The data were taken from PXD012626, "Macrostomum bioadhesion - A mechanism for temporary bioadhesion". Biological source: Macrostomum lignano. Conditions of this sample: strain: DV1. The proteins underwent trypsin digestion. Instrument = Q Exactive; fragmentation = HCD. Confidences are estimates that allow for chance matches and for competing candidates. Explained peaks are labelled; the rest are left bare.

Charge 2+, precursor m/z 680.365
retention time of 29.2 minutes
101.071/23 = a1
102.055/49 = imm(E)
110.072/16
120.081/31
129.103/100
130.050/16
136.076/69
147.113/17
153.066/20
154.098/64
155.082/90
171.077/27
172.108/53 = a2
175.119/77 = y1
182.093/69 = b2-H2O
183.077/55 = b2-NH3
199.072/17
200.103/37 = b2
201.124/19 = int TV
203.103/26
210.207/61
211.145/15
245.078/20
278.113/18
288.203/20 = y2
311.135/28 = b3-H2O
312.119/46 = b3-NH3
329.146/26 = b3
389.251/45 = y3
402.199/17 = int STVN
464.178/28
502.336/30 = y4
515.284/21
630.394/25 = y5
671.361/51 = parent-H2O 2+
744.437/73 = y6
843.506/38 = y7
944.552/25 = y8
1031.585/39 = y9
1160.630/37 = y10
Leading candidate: QAESTVNQLTIR - confident
Modifications: none
Chemical formula: C56H98N18O21
Intensity explained: 57%
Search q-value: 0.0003
Order not shown by the fragments: Q1-A2